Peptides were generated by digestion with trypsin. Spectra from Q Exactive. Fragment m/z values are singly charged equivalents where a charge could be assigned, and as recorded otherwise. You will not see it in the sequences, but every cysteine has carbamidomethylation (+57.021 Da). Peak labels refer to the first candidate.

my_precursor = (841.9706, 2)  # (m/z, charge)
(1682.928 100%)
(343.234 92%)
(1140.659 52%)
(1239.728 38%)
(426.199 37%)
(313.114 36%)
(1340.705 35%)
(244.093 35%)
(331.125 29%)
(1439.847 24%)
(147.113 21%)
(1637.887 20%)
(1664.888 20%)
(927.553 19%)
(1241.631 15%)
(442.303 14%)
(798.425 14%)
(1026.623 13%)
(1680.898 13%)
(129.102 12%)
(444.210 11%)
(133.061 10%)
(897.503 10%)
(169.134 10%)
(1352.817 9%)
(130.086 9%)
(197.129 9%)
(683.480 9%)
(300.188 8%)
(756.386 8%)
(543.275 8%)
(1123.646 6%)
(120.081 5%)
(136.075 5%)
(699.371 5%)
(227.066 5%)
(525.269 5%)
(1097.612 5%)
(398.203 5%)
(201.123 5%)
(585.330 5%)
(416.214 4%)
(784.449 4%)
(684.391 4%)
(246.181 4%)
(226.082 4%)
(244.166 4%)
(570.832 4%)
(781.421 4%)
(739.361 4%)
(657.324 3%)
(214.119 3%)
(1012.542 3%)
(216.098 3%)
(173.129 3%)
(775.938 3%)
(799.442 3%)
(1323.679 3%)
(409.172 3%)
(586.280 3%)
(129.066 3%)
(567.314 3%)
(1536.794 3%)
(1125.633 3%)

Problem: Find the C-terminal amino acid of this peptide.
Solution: K, lysine.

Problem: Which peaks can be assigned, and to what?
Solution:
* 147.113 = y(1) +K
* 246.181 = y(2) +V
* 343.234 = y(3) +P
* 442.303 = y(4) +V
* 683.480 = y(6) +KI
* 927.553 = y(8) +ED
* 1026.623 = y(9) +V
* 1140.659 = y(10) +N
* 570.832 = y(10)++
* 1239.728 = y(11) +V
* 1352.817 = y(12) +L
* 1439.847 = y(13) +S
* 784.449 = y(14)++ +Q
* 244.093 = b(2) +DQ
* 331.125 = b(3) +S
* 444.210 = b(4) +L
* 543.275 = b(5) +V
* 657.324 = b(6) +N
* 756.386 = b(7) +V
* 1241.631 = b(11)
* 1340.705 = b(12) +V
* 129.102 = y(1)-H2O
* 130.086 = y(1)-NH3
* 1123.646 = y(10)-NH3
* 775.938 = y(14)-NH3++
* 226.082 = b(2)-H2O
* 227.066 = b(2)-NH3
* 313.114 = b(3)-H2O
* 426.199 = b(4)-H2O
* 525.269 = b(5)-H2O
* 739.361 = b(7)-NH3
* 1323.679 = b(12)-NH3
* 216.098 = a(2)
* 416.214 = a(4)
* 1682.928 = precursor
* 169.134 = VP-CO internal
* 173.129 = SL-CO internal
* 197.129 = VP internal
* 201.123 = SL internal
* 214.119 = VN internal

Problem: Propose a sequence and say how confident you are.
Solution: DQSLVNVEDKIVPVK, 99%

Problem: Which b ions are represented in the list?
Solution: b2, b3, b4, b5, b6, b7, b11 and b12.

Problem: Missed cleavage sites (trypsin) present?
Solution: The enzyme failed to cut after K10, giving a count of 1.